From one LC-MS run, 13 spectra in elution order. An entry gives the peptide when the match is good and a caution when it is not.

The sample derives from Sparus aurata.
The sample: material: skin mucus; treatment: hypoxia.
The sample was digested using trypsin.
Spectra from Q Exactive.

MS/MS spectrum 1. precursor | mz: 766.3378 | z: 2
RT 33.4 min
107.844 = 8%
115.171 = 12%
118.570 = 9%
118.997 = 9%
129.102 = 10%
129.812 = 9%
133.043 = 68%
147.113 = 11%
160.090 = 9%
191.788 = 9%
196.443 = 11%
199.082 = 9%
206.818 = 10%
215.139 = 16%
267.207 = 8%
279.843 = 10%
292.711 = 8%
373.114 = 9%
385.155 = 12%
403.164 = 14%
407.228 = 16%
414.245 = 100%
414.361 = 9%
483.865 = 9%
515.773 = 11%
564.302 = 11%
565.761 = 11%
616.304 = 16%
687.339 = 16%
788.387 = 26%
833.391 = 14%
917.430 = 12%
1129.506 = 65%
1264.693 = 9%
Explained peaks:
ion	m/z
y4	414.245
y6 +SD	616.304
y7 +A	687.339
y8 +T	788.387
y9 +E	917.430
y11 +PD	1129.506
b3 +ELC[+57.0215]	403.164
b3-H2O	385.155
a2	215.139
C[+57.0215]PD internal	373.114
imm(C(cam))	133.043
Rank 1: ELC[+57.0215]PDETASDPAAR
Match probability: 0.90
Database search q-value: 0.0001 | From protein: Apolipoprotein M (A0A671U4N2) | Precursor neutral mass: 1530.661 Da | Order taken from the database: E1-C3, P4-D5, S9-D10, P11-R14

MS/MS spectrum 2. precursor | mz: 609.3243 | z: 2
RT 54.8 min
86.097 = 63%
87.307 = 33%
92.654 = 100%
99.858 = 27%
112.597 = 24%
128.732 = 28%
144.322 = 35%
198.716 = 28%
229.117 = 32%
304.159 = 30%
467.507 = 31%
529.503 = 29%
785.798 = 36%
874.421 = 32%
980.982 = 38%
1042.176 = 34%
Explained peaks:
ion	m/z
y2 +ER	304.159
b2 +DI	229.117
imm(L/I)	86.097
Rank 1: DIRMRELER
Match probability: 0.90
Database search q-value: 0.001 | From protein: Leucine-rich repeat flightless-interacting protein 2 (LRRFIP2, A0A671XM37) | Precursor neutral mass: 1216.634 Da | Order taken from the database: D1-I2, R3-L7, E8-R9

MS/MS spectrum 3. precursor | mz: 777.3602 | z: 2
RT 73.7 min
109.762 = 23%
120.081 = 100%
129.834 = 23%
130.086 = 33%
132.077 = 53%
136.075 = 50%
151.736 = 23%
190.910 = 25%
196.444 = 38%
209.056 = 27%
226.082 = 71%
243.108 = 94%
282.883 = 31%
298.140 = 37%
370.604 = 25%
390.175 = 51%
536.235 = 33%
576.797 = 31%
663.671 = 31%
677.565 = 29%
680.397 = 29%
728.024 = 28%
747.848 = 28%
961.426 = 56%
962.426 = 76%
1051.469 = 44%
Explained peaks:
ion	m/z
y4	536.235
y9	1051.469
b2 +NQ	243.108
b3 +F	390.175
y1-NH3	130.086
b2-NH3	226.082
imm(F)	120.081
Rank 1: NQFLEAESVEMEK
Match probability: 0.90
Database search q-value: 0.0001 | From protein: Myosin tail domain-containing protein (LOC115593208, A0A671VLB5) | Precursor neutral mass: 1552.706 Da | Order taken from the database: N1-Q2, E5-V9, E10-K13

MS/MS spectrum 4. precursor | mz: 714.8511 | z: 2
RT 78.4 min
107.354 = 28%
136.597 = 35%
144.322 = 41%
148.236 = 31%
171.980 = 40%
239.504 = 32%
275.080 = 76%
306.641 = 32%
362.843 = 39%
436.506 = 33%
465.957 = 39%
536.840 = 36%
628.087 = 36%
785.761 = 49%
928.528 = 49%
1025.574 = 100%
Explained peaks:
ion	m/z
y8	928.528
y9 +P	1025.574
b2 +C[+57.0215]N	275.080
Rank 1: C[+57.0215]NEPPVWSQLAK
Match probability: 0.90
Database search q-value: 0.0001 | From protein: Clathrin heavy chain (LOC115573509, A0A671V0F9) | Precursor neutral mass: 1427.688 Da | Order taken from the database: C1-N2, P5-K12

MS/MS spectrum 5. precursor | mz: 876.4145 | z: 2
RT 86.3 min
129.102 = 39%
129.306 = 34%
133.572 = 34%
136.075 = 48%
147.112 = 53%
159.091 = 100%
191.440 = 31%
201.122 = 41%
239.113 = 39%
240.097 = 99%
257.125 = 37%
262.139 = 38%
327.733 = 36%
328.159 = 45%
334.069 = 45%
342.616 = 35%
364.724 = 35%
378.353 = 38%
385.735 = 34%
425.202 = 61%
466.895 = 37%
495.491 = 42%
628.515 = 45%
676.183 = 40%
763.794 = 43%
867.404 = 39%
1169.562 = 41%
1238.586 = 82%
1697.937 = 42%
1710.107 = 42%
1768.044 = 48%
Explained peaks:
ion	m/z
y1 +K	147.112
y2 +D	262.139
y3 +Y	425.202
y11	1238.586
b2 +QQ	257.125
b3 +A	328.159
y1-H2O	129.102
b2-H2O	239.113
b2-NH3	240.097
precursor-H2O++	867.404
imm(Y)	136.075
imm(W)	159.091
Rank 1: QQAWATDDVAQIYDK
Match probability: 0.90
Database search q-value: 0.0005 | From protein: CCR4-NOT transcription complex subunit 1 (CNOT1, A0A671VCP4) | Precursor neutral mass: 1750.814 Da | Order taken from the database: A5-I12

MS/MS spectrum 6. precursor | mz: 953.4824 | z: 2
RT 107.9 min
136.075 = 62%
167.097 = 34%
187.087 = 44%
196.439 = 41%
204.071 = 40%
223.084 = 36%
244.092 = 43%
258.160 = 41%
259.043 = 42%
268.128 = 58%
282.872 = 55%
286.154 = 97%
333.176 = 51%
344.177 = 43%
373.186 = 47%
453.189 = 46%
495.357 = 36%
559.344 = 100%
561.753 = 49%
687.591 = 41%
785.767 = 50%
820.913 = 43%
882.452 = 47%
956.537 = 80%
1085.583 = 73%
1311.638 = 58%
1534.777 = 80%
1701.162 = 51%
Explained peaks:
ion	m/z
y3 +EGK	333.176
y5 +LL	559.344
y10	956.537
y11 +E	1085.583
b2 +VW	286.154
b3 +S	373.186
a2	258.160
imm(Y)	136.075
Rank 1: VWSPSTYESGPGVLLEGK
Match probability: 0.90
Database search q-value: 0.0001 | From protein: Arpin (ARPIN, A0A671VZQ8) | Precursor neutral mass: 1904.950 Da | Order taken from the database: V1-W2, P4-Y7, S9-V13, E16-K18

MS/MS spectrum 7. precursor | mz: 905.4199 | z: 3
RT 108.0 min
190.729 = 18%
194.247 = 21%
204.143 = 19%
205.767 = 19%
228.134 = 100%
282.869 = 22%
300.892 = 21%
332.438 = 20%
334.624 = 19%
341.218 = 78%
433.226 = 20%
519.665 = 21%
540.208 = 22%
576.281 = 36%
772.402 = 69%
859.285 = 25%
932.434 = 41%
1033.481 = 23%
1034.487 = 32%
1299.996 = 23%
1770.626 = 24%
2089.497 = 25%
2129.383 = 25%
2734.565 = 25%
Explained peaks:
ion	m/z
y6	576.281
y8 +PV	772.402
y9 +C[+57.0215]	932.434
y10 +T	1033.481
b2 +IN	228.134
b3 +L	341.218
Rank 1: INLIYGTISDSC[+57.0215]TDQTC[+57.0215]PVMSGGPK
Match probability: 0.90
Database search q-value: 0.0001 | From protein: MOB kinase activator 3A (MOB3A, A0A671XKA3) | Precursor neutral mass: 2713.238 Da | Order taken from the database: I1-N2, I4-Q15, P18-V19, M20-K25

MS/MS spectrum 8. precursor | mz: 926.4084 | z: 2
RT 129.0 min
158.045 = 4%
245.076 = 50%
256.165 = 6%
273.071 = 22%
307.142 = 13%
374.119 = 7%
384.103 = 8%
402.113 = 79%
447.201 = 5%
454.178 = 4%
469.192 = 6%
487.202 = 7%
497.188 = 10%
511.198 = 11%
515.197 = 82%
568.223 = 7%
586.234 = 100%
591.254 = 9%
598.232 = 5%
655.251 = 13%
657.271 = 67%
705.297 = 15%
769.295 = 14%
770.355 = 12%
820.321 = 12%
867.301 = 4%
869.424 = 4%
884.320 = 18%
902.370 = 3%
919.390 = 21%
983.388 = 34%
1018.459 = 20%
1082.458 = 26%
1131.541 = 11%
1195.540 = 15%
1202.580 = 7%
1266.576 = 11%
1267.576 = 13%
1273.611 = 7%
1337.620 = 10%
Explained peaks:
ion	m/z
y2 +C[+57.0215]K	307.142
y3 +M[+15.9949]	454.178
y4 +G	511.198
y5 +S	598.232
y6 +G	655.251
y7 +N	769.295
y8 +D	884.320
y9 +V	983.388
y10 +V	1082.458
y11 +L	1195.540
y12 +A	1266.576
y13 +A	1337.620
b1 +[+42.0106]-D	158.045
b2 +D	273.071
b3 +E	402.113
b4 +I	515.197
b5 +A	586.234
b6 +A	657.271
b7 +L	770.355
b8 +V	869.424
y4-CH4SO	447.201
y6-CH4SO	591.254
y7-CH4SO	705.297
y8-CH4SO	820.321
y8-NH3	867.301
y9-CH4SO	919.390
y10-CH4SO	1018.459
y11-CH4SO	1131.541
y12-CH4SO	1202.580
y13-CH4SO	1273.611
b3-H2O	384.103
b4-H2O	497.188
b5-H2O	568.223
a2	245.076
a3	374.119
a4	487.202
IAA internal	256.165
y12 isotope	1267.576
Rank 1: [+42.0106]-DDEIAALVVDNGSGM[+15.9949]C[+57.0215]K
Match probability: 0.99
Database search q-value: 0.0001 | From protein: Actin gamma 1 (actb1, A0A671U9Z1) | Precursor neutral mass: 1850.802 Da | Order taken from the database: C16-K17

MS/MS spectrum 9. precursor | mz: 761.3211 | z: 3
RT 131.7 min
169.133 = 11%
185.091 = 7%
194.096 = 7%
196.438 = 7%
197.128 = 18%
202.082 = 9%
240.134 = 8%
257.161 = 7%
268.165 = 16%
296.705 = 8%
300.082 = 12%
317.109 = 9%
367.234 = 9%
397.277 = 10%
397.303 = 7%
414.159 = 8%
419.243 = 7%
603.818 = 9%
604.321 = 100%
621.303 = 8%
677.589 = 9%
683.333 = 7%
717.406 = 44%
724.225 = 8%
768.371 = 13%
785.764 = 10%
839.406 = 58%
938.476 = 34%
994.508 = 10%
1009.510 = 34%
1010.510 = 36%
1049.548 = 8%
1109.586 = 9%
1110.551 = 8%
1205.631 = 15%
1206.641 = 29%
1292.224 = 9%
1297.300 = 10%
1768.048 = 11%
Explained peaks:
ion	m/z
y5	604.321
y6 +I	717.406
y8 +NY	994.508
y2-NH3	257.161
Rank 1: YSDENGNMDFDNYIGC[+57.0215]LVR
Match probability: 0.60
Precursor neutral mass: 2280.941 Da
Probable second peptide in the scan: SNDPVAVAFSDMLR, 2+, precursor 761.37. Ions: b2 202.082, b3 317.109, b4 414.159, y3 419.243, y5 621.303, b7 683.333, y6 768.371, y7 839.406, y8 938.476, y9 1009.510, y11 1205.631

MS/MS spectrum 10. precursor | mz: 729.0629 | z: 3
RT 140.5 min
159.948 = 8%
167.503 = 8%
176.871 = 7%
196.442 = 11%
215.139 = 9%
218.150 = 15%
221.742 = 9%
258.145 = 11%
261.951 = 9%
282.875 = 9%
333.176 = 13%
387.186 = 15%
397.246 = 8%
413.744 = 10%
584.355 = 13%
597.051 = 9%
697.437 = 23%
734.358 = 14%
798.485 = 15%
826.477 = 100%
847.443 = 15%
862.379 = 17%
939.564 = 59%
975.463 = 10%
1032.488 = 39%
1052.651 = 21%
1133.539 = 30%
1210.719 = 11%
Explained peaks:
ion	m/z
y2 +AK	218.150
y3 +D	333.176
y8	862.379
y9 +L	975.463
y10 +G	1032.488
y11 +T	1133.539
b5	584.355
b6 +L	697.437
b7 +E	826.477
b7++	413.744
b8 +L	939.564
b9 +L	1052.651
b11 +TG	1210.719
a7	798.485
LT internal	215.139
TGLD internal	387.186
Rank 1: RILNSLELLTGLDEDAVDAK
Match probability: 0.99
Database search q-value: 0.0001 | From protein: Periplakin (PPL, A0A671V0I1) | Precursor neutral mass: 2184.167 Da | Order taken from the database: R1-S5, D13-V17, A19-K20

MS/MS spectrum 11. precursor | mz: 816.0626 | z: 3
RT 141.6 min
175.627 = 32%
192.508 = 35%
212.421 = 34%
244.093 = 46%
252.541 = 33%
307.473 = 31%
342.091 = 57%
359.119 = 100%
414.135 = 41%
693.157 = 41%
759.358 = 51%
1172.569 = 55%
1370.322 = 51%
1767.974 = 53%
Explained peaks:
ion	m/z
y7	759.358
y10 +WNL	1172.569
b2 +DQ	244.093
b3 +D	359.119
b3-NH3	342.091
Rank 1: DQDLTDTITGTLWNLSSHDSVK
Match probability: 0.60
Precursor neutral mass: 2445.166 Da

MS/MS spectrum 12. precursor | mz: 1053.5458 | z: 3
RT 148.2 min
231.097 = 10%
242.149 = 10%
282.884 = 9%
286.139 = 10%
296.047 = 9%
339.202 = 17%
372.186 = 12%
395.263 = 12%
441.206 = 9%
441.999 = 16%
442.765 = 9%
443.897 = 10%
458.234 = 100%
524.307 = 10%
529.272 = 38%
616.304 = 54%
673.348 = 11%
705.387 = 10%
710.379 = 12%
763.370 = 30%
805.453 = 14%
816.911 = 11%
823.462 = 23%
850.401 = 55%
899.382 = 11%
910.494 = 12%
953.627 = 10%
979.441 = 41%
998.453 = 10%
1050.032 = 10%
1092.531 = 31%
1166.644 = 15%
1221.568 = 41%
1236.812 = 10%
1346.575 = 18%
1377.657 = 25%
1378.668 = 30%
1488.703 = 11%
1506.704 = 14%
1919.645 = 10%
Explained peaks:
ion	m/z
y4	458.234
y5 +A	529.272
y6 +S	616.304
y7 +F	763.370
y8 +S	850.401
y9 +E	979.441
y10 +I	1092.531
y11 +E	1221.568
y13 +GV	1377.657
y14 +E	1506.704
b4	372.186
b7 +PQL	710.379
b8 +L	823.462
b9 +S	910.494
y4-NH3	441.206
b8-H2O	805.453
TE internal	231.097
QL internal	242.149
EGV internal	286.139
PQL internal	339.202
y13 isotope	1378.668
Rank 1: ASVNPQLLSSVAGLLTTEGVEIESFSAPADR
Match probability: 0.90
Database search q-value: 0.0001 | From protein: D-3-phosphoglycerate dehydrogenase (PHGDH, A0A671YUI3) | Precursor neutral mass: 3157.616 Da | Order taken from the database: A1-N4, P5-L7, S10-T17, G19-V20, P28-R31

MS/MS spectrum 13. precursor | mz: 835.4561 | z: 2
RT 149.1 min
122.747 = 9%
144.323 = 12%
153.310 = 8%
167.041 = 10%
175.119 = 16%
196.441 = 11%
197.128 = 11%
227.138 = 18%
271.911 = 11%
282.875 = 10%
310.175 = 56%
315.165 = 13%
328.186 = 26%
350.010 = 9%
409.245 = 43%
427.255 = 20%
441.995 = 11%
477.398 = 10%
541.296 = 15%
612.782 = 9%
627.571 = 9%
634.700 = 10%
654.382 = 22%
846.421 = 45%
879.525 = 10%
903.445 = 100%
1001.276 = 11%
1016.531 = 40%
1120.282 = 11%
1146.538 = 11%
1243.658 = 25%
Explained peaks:
ion	m/z
y1 +R	175.119
y7	846.421
y8 +G	903.445
y9 +I	1016.531
y11 +NL	1243.658
b2 +[+42.0106]-AL	227.138
b3 +T	328.186
b4 +V	427.255
b5 +N	541.296
b6 +L	654.382
b3-H2O	310.175
b4-H2O	409.245
TVN internal	315.165
Rank 1: [+42.0106]-ALTVNLIGPSPWGFR
Match probability: 0.99
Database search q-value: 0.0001 | From protein: PDZ and LIM domain protein 2 (PDLIM2, A0A671U7W3) | Precursor neutral mass: 1668.898 Da | Order taken from the database: A1-L2, P9-F14